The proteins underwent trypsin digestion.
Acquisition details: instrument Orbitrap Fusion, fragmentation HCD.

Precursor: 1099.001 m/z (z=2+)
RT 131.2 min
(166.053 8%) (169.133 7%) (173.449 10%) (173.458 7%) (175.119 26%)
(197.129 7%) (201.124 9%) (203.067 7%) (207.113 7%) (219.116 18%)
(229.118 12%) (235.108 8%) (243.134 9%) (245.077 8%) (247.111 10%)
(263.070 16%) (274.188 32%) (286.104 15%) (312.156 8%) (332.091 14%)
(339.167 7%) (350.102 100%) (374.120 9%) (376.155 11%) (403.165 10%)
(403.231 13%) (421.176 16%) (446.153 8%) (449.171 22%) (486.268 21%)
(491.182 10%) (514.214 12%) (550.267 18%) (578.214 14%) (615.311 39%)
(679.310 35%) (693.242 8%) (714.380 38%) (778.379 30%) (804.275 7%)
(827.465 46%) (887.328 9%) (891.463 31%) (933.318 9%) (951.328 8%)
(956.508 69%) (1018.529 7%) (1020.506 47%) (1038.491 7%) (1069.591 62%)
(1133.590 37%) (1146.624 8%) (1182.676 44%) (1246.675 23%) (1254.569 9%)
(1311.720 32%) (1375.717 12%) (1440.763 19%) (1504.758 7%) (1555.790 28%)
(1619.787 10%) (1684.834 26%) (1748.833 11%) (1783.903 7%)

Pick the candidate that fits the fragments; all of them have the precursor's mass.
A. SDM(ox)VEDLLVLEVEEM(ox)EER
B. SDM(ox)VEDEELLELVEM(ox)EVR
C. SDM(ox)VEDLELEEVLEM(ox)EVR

The answer is B. How many b and y ions does each candidate match? 9 for A, 20 for B and 15 for C.

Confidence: confident
Peak labels: y1 (175.12); internal-VE-CO (201.12); b2 (203.07); internal-M(ox)V-CO (219.12); internal-VE (229.12); internal-EL (243.13); internal-ED (245.08); internal-M(ox)V (247.11); internal-DM(ox) (263.07); y2 (274.19); b3-CH4SO (286.10); b3-H2O (332.09); b3 (350.10); internal-EDE (374.12); internal-M(ox)VE (376.16); y3 (403.23); a4 (421.18); b4 (449.17); y4-CH4SO (486.27); internal-DM(ox)VE (491.18); b5-CH4SO (514.21); y4 (550.27); b5 (578.21); y5-CH4SO (615.31); y5 (679.31); b6 (693.24); y6-CH4SO (714.38); y6 (778.38); b7-H2O (804.28); y7-CH4SO (827.47); b8-CH4SO (887.33); y7 (891.46); b8-H2O (933.32); b8 (951.33); y8-CH4SO (956.51); y8 (1020.51); y9-CH4SO (1069.59); y9 (1133.59); y10-CH4SO (1182.68); y10 (1246.68); y11-CH4SO (1311.72); y11 (1375.72); y12-CH4SO (1440.76); y12 (1504.76); y13-CH4SO (1555.79); y13 (1619.79); y14-CH4SO (1684.83); y14 (1748.83); y15-CH4SO (1783.90)